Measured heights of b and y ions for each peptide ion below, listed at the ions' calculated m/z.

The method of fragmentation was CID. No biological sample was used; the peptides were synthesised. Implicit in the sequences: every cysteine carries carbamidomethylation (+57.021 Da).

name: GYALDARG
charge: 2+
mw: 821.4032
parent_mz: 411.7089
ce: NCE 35
mzs: [221.092, 232.140, 292.129, 301.666, 303.178, 374.193, 383.198, 405.213, 418.204, 520.240, 531.289, 591.277, 602.326]
intensities: [46.0, 2.0, 57.0, 10.0, 21.0, 22.0, 3.0, 14.0, 46.0, 9.0, 68.0, 1.0, 100.0]
label: ["b2", "y2", "b3", "y6^2", "y3", "b7^2", "y7^2", "b4", "y4", "b5", "y5", "b6", "y6"]

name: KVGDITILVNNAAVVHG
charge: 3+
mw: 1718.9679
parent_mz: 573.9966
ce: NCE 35
mzs: [200.613, 213.098, 228.171, 241.640, 277.158, 285.192, 312.167, 334.180, 364.221, 391.201, 400.219, 411.235, 420.763, 440.735, 470.297, 482.272, 497.277, 513.303, 527.319, 553.309, 584.340, 604.343, 614.351, 619.859, 655.377, 660.885, 667.352, 704.912, 718.399, 727.435, 746.910, 754.446, 781.395, 796.444, 822.975, 840.519, 880.464, 939.587, 993.548, 1053.630]
intensities: [1.0, 20.0, 2.0, 1.0, 2.0, 1.0, 14.0, 2.0, 4.0, 16.0, 4.0, 42.0, 22.0, 13.0, 41.0, 62.0, 16.0, 11.0, 29.0, 32.0, 18.0, 2.0, 7.0, 41.0, 34.0, 2.0, 20.0, 23.0, 2.0, 31.0, 3.0, 100.0, 44.0, 4.0, 3.0, 28.0, 15.0, 13.0, 3.0, 1.0]
label: ["b4^2", "y2", "b2", "y5^2", "y6^2", "b3", "y3", "y7^2", "b7^2", "y8^2", "b4", "y4", "b8^2", "y9^2", "b9^2", "y5", "y10^2", "b5", "b10^2", "y6", "b11^2", "y12^2", "b6", "b12^2", "b13^2", "y13^2", "y7", "b14^2", "y14^2", "b7", "y15^2", "b15^2", "y8", "y16^2", "b16^2", "b8", "y9", "b9", "y10", "b10"]

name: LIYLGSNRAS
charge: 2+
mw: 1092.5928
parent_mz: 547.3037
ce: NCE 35
mzs: [177.087, 227.175, 333.188, 352.688, 390.239, 434.220, 447.231, 459.264, 490.762, 494.782, 503.323, 534.263, 560.344, 591.284, 647.376, 704.369, 761.419, 867.432, 917.520, 980.516, 988.557]
intensities: [1.0, 19.0, 3.0, 1.0, 43.0, 38.0, 9.0, 12.0, 6.0, 100.0, 36.0, 20.0, 6.0, 96.0, 3.0, 33.0, 2.0, 51.0, 7.0, 1.0, 2.0]
label: ["y2", "b2", "y3", "y7^2", "b3", "y8^2", "y4", "b8^2", "y9^2", "b9^2", "b4", "y5", "b5", "y6", "b6", "y7", "b7", "y8", "b8", "y9", "b9"]